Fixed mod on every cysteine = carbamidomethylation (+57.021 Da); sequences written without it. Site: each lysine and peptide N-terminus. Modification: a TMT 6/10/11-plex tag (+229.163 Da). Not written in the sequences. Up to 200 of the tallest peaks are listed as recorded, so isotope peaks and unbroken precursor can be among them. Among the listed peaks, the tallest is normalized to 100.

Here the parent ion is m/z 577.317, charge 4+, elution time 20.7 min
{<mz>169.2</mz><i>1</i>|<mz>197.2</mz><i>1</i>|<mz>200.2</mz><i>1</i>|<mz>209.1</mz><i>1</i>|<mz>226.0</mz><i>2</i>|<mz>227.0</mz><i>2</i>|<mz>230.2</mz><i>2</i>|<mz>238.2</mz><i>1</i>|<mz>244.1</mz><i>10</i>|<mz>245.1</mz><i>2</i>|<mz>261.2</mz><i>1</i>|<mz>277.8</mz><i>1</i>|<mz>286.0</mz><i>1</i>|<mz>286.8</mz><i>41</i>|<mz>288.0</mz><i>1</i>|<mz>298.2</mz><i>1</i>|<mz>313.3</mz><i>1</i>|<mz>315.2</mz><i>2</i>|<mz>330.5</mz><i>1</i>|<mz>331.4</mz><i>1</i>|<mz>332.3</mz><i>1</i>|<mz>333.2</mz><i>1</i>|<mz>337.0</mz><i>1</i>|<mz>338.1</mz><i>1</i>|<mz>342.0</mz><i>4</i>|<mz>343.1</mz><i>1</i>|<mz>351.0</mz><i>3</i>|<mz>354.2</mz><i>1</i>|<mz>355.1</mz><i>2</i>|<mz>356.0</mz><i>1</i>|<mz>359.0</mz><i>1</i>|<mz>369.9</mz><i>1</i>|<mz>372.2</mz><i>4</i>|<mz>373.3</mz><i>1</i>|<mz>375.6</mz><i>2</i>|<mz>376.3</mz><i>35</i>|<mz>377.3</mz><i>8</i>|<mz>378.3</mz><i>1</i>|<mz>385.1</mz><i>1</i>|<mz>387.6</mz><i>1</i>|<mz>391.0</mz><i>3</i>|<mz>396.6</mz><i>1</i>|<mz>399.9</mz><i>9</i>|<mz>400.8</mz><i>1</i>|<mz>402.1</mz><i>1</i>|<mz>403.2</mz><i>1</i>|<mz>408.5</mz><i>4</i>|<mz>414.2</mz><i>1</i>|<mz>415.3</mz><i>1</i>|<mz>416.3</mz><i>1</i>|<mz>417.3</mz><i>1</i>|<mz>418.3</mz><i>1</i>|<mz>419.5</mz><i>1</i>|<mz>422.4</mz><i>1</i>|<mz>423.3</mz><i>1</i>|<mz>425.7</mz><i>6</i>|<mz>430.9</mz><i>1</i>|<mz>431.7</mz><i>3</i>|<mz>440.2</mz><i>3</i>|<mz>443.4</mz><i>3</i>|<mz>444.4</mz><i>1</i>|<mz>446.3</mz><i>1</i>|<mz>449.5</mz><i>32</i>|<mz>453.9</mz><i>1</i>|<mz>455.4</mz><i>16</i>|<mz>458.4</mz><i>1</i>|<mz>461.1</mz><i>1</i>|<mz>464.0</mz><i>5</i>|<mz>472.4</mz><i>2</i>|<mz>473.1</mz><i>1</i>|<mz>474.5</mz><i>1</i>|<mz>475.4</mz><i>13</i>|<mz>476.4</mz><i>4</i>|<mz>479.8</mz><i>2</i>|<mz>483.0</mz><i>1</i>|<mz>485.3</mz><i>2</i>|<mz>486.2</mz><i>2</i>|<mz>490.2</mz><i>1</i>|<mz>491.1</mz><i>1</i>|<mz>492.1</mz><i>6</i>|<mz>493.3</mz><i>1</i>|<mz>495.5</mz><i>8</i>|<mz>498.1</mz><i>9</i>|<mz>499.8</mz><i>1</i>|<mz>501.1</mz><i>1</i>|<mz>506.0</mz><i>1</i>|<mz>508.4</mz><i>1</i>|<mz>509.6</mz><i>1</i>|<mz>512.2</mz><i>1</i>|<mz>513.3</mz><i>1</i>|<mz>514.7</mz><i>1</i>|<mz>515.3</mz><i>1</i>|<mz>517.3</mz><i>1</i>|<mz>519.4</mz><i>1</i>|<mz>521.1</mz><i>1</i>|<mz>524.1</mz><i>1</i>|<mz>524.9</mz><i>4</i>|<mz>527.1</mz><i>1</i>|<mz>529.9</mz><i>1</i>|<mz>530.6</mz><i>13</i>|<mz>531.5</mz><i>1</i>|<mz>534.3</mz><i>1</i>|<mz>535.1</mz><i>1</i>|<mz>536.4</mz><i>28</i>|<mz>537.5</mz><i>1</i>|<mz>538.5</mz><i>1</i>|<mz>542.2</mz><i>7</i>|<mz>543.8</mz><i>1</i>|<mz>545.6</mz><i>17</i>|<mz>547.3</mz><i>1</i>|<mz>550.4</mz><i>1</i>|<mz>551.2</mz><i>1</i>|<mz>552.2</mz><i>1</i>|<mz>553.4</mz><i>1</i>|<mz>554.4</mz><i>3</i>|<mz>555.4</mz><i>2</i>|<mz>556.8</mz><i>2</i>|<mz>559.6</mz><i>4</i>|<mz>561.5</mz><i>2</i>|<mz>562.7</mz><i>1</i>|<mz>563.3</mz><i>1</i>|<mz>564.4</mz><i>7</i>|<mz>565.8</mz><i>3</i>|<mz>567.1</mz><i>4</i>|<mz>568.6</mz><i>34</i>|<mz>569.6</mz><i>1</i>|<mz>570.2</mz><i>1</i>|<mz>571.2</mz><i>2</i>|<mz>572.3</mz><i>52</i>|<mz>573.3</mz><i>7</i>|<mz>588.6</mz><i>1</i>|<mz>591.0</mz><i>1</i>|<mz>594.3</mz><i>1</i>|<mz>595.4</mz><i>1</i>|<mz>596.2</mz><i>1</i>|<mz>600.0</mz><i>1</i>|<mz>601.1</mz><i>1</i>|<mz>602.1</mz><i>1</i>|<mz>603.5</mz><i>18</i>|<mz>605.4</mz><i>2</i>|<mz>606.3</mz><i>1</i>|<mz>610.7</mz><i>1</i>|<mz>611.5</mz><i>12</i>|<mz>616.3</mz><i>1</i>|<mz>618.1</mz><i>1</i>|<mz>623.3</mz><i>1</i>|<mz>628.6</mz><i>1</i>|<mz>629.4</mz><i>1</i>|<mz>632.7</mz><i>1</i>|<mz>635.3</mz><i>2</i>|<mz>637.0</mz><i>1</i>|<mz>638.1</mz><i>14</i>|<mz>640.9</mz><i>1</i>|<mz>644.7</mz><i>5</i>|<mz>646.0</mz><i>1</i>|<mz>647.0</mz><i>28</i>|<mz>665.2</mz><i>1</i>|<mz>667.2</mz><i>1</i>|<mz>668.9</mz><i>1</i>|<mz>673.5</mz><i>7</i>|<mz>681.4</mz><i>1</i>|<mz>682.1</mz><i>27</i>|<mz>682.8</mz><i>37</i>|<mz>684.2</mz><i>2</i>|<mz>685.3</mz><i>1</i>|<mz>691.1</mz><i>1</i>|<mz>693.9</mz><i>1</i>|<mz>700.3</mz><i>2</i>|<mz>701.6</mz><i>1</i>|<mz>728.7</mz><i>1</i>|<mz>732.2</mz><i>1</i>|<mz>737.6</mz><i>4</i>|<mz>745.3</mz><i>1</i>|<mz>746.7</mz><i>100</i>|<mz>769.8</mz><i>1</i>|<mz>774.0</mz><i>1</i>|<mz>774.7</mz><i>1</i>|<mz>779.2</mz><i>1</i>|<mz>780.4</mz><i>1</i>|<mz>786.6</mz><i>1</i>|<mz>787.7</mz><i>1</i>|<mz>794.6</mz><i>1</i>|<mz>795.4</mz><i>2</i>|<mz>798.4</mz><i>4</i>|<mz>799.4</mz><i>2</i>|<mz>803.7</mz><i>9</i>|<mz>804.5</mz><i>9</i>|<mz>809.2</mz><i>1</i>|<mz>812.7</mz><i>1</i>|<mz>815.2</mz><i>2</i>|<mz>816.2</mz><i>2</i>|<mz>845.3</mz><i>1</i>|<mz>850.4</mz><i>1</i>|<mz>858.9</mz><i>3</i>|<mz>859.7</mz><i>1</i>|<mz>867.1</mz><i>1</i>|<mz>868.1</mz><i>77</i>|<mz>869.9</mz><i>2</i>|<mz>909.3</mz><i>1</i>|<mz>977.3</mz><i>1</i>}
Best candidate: EKGSETDSAQDQPVK (99%)
Chemical formula: C89[13C]12H167N22[15N]3O35 | Calculated mass: 2305.2370 Da | Share of listed intensity explained: 51% | Bond coverage: 9 of 14 | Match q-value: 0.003 | Residues the ladder does not order: E1-E5, T6-D7
Matched peaks:
746.7,b(10)^2
868.1,b(12)^2
572.3,y(3)
286.8,y(3)^2
682.8,b(9)^2
376.3,y(1)
647.0,b(8)^2
603.5,b(7)^2
638.1,b(8)-18^2
475.4,y(2)
803.7,b(11)^2
495.5,b(5)^2
377.3,y(1) iso1
573.3,y(3) iso1
476.4,y(2) iso1
554.4,y(3)-18
700.3,y(4)
472.4,y(6)^2

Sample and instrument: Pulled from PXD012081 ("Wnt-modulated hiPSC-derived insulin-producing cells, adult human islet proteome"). Sampled organism(s): Homo sapiens. The sample: run type: fraction series; material: hiPSC-derived pancreatic endocrine cells and adult pancreatic islets (mixed in TMT pool); extract: basic pH reversed-phase peptide fraction. Proteolytic enzyme: trypsin. Fragmentation was carried out by CID, with Orbitrap Fusion as the instrument. MS2 resolution: low (0.5 m/z tolerance).